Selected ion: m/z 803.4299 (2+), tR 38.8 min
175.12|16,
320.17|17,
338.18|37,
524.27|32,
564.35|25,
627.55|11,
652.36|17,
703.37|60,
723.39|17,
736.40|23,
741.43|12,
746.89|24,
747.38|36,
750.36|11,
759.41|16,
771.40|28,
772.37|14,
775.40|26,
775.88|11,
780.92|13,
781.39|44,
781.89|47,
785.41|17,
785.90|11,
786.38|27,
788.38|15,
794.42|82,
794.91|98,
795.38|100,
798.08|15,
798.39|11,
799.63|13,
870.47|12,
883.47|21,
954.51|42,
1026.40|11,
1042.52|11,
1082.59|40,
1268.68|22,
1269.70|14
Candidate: ISHWKAFGDILYR (confident, 99%)
Theoretical neutral mass: 1604.8463 Da | Precursor error: -0.7 ppm | Explained intensity: 54% | Backbone bonds with an ion: 10 of 12 | Precursor neutral mass: 1604.845 Da
Labelled peaks: 794.91: precursor-NH3++ | 794.42: precursor-H2O++ | 703.37: y11++ | 954.51: y8 | 1082.59: y9 | 338.18: b3 | 524.27: b4 | 564.35: y4 | 746.89: y12++ | 736.40: y6 | 1268.68: b11 | 883.47: y7 | 320.17: b3-H2O | 652.36: b5 | 723.39: b6 | 175.12: y1 | 870.47: b7 | 1042.52: b9

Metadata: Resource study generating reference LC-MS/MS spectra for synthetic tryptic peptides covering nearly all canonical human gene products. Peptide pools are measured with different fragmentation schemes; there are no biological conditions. Conditions of this sample: run type: standard. These are HCD spectra. Source: synthetic peptides.